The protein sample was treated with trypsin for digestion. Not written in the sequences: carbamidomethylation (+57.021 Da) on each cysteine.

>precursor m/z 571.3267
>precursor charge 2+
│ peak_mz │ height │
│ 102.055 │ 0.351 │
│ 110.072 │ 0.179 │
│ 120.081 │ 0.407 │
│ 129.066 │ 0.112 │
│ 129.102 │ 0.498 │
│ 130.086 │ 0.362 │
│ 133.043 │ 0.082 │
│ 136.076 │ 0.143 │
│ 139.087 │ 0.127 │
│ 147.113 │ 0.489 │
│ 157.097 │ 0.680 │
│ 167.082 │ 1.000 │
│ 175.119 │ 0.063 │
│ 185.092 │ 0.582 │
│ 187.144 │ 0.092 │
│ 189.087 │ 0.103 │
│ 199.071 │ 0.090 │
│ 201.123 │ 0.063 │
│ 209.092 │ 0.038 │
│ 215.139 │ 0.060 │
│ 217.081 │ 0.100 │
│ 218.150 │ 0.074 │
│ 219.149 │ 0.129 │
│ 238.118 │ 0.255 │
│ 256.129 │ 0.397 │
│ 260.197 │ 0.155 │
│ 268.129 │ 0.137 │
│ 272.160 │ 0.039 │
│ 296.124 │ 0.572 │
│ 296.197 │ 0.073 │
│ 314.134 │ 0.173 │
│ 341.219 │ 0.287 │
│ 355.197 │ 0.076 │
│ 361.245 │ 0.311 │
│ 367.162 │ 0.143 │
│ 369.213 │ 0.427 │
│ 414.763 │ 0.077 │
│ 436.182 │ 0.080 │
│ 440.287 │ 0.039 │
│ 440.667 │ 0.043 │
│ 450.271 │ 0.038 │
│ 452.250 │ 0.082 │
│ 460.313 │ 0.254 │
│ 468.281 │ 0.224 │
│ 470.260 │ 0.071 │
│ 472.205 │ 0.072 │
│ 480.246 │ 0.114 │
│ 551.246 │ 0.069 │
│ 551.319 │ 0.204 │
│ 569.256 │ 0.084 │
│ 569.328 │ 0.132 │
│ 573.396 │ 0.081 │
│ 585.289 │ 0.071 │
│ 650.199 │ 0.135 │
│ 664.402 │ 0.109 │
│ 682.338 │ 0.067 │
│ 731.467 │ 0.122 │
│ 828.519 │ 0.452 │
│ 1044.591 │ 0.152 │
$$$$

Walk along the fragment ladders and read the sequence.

Neutral mass 1140.639 Da (precursor m/z 571.3267, 2+).

y series, C-terminal residue first, counted from water plus a proton (19.018):
y1 147.113: +128.095 = K
y2 260.197: +113.084 = L/I
y3 361.245: +101.048 = T
y4 460.313: +99.068 = V
y5 573.396: +113.083 = L/I
y7 731.467: +158.071 = maybe A + S, or G + T; order not shown
y8 828.519: +97.052 = P
y10 1044.591: +216.072 = maybe D + T, or E + S; order not shown
Delta mass, final y ion to intact peptide (MH+): 97.06 = P

For the b series, read from the N-terminus and start from a proton (1.007):
b2 185.092: +184.085 = maybe P + S; order not shown
b3 314.134: +129.042 = E
b? 569.256: +255.122 = a stretch that the mass alone does not identify
b? 682.338: +113.082 = L/I

From b 185.092, y 1044.591 and the neutral mass: 87.03 = S

Sequence with mass gaps: PSEP{158.071}LVTLK. Read L as L or I.

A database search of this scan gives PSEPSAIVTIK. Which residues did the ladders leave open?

- SA: calculated 158.069, observed 158.071
Calculated mass 1140.639 Da; observed 1140.639 Da.

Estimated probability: 0.99
Peak assignments: {"167.082": "b2-H2O", "157.097": "a2", "185.092": "b2", "296.124": "b3-H2O", "129.102": "y1-H2O", "147.113": "y1", "828.519": "y8", "369.213": "int(PSAI)", "256.129": "int(PSA)", "130.086": "y1-NH3", "102.055": "imm(E)", "361.245": "y3", "238.118": "int(PSA-H2O)", "460.313": "y4", "468.281": "int(PSAIV)", "314.134": "b3", "260.197": "y2", "1044.591": "y10", "569.328": "int(PSAIVT)", "731.467": "y7", "189.087": "int(SE-CO)", "217.081": "int(SE)", "187.144": "int(TI-CO)", "199.071": "int(SE-H2O)", "569.256": "b6", "573.396": "y5", "414.763": "y8^2+", "551.246": "b6-H2O", "682.338": "b7", "201.123": "int(VT)", "215.139": "int(TI)", "272.160": "int(SAI)"}